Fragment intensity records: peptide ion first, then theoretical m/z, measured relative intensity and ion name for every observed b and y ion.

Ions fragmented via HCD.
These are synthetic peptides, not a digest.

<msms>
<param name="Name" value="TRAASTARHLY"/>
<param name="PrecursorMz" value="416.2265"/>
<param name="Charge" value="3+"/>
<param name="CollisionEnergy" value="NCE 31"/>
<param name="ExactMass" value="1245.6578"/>
<Mz>165.100 182.081 200.619 244.135 258.156 294.666 295.165 329.193 330.185 380.709 400.230 408.228 424.225 432.224 459.743 476.757 487.262 495.262 533.299 573.312 588.325 659.362 760.410 815.448 847.442</Mz>
<relInt>1 31 1 1 3 1 9 4 1 1 17 78 1 2 1 100 5 1 20 1 4 5 2 6 1</relInt>
<assignment>"b3^2+" "y1" "b4^2+" "b5^2+" "b2" "y4^2+" "y2" "b3" "y5^2+" "y6^2+" "b4" "b8^2+" "y7^2+" "y3" "y8^2+" "b9^2+" "b5" "y9^2+" "b10^2+" "y10^2+" "y4" "y5" "y6" "b8" "y7"</assignment>
</msms>

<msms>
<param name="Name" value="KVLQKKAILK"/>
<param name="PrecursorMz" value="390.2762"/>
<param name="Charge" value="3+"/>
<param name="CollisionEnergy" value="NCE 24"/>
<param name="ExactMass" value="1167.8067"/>
<Mz>147.113 228.171 260.197 286.710 350.758 363.255 414.787 444.318 455.316 471.329 511.858 520.863 572.413 597.408 700.508 796.540 828.567</Mz>
<relInt>26 3 7 7 3 8 5 22 15 59 44 100 11 8 4 4 4</relInt>
<assignment>"y1" "b2" "y2" "y5^2+" "y6^2+" "b6^2+" "y7^2+" "y4" "b8^2+" "y8^2+" "b9^2+" "y9^2+" "y5" "b5" "y6" "b7" "y7"</assignment>
</msms>

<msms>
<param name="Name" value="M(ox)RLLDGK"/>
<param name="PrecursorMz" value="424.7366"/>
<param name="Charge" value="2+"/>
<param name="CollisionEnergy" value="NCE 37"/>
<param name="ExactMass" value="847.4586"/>
<Mz>147.113 204.134 304.144 319.161 417.228 530.312 545.329 645.339 702.360</Mz>
<relInt>79 100 7 10 11 5 15 18 6</relInt>
<assignment>"y1" "y2" "b2" "y3" "b3" "b4" "y5" "b5" "b6"</assignment>
</msms>

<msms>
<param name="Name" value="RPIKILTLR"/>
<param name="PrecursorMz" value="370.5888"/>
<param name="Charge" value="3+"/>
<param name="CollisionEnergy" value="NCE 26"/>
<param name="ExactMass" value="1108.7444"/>
<Mz>175.119 248.174 251.671 254.161 288.203 304.716 308.213 361.258 367.245 372.261 389.251 468.324 477.329 495.340 502.335 608.424 615.419 743.514 856.598</Mz>
<relInt>8 1 5 11 8 35 5 8 22 2 64 1 7 69 100 13 28 2 1</relInt>
<assignment>"y1" "b4^2+" "y4^2+" "b2" "y2" "b5^2+" "y5^2+" "b6^2+" "b3" "y6^2+" "y3" "b8^2+" "y8^2+" "b4" "y4" "b5" "y5" "y6" "y7"</assignment>
</msms>

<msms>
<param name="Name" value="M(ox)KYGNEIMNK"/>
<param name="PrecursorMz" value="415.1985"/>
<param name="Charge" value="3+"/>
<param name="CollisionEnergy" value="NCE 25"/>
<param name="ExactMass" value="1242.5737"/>
<Mz>147.113 196.602 253.144 261.156 276.138 305.636 370.158 392.196 439.201 484.729 496.222 505.280 548.776 610.265 634.323 739.308 748.366 805.387 852.392</Mz>
<relInt>13 3 6 26 3 1 8 100 3 1 7 33 5 7 9 22 1 1 1</relInt>
<assignment>"y1" "y3^2+" "y4^2+" "y2" "b2" "b5^2+" "b6^2+" "y3" "b3" "y8^2+" "b4" "y4" "y9^2+" "b5" "y5" "b6" "y6" "y7" "b7"</assignment>
</msms>

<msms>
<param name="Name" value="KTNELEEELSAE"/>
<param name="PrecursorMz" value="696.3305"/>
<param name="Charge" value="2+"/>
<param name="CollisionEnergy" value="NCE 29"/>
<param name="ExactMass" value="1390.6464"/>
<Mz>148.060 219.098 230.150 306.130 344.193 358.185 419.214 422.706 473.235 487.227 543.769 548.256 586.320 587.285 622.804 677.299 715.362 844.405 973.447 1086.531 1173.563 1244.600</Mz>
<relInt>100 88 2 30 2 2 9 6 15 14 5 3 19 17 3 2 25 27 67 41 26 7</relInt>
<assignment>"y1" "y2" "b2" "y3" "b3" "b6^2+" "y4" "b7^2+" "b4" "b8^2+" "b9^2+" "y5" "b5" "b10^2+" "b11^2+" "y6" "b6" "b7" "b8" "b9" "b10" "b11"</assignment>
</msms>

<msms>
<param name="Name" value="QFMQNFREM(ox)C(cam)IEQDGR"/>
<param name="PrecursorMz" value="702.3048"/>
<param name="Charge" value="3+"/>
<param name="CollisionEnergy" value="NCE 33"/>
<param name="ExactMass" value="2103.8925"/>
<Mz>175.119 232.140 276.134 347.167 407.175 475.226 604.269 655.285 717.353 728.819 785.840 849.870 877.383 915.390 988.924</Mz>
<relInt>15 100 13 6 11 24 42 15 20 14 42 32 14 50 12</relInt>
<assignment>"y1" "y2" "b2" "y3" "b3" "y4" "y5" "y10^2+" "y6" "y11^2+" "y12^2+" "y13^2+" "y7" "y14^2+" "y15^2+"</assignment>
</msms>

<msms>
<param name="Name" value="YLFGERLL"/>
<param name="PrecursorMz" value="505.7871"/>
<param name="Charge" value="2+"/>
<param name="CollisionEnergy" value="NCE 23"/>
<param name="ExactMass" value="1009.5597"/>
<Mz>132.102 245.186 277.155 367.713 383.698 401.287 424.223 424.255 440.240 481.245 530.330 587.351 734.420 766.388 847.504 879.472</Mz>
<relInt>1 1 38 9 1 1 2 1 1 1 2 22 100 1 7 1</relInt>
<assignment>"y1" "y2" "b2" "y6^2+" "b6^2+" "y3" "b3" "y7^2+" "b7^2+" "b4" "y4" "y5" "y6" "b6" "y7" "b7"</assignment>
</msms>